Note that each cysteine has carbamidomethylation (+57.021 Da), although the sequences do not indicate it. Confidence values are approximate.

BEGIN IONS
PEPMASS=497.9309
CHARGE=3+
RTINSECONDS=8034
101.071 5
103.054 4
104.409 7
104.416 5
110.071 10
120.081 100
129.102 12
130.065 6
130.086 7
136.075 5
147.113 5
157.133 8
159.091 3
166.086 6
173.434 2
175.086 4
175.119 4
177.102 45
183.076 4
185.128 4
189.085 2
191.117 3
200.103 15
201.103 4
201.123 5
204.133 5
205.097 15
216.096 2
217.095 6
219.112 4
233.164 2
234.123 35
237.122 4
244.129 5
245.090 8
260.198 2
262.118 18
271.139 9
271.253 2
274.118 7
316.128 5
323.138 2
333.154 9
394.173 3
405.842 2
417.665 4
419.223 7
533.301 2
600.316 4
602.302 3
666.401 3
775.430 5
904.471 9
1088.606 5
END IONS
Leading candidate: GFAQAIEDKISQGK 98%
Chemical formula: C65H106N18O22 | Mass error: -1.4 ppm | Share of listed intensity explained: 60% | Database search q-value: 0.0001 | From protein: Indole-3-glycerol phosphate synthase (trpC, Q7WEK6) | Organism: Bordetella bronchiseptica
Peak labels: 101.071 = imm. Q, 120.081 = imm. F, 129.102 = y1-H2O, 130.086 = y1-NH3, 147.113 = y1, 157.133 = int. AI-CO, 177.102 = a2, 185.128 = int. AI, 191.117 = int. FA-CO, 200.103 = int. AQ, 201.123 = int. IS, 204.133 = y2, 205.097 = b2, 216.096 = int. SQ, 219.112 = int. FA, 244.129 = int. DK, 271.139 = int. AQA, 419.223 = y4, 600.316 = y11-NH3++, 775.430 = y7, 904.471 = y8, 1088.606 = y10

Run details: The sample is from Bordetella bronchiseptica. The sample: material: cells; medium: Stainer-Scholte medium. The proteins underwent trypsin digestion. The spectra were recorded on Q Exactive.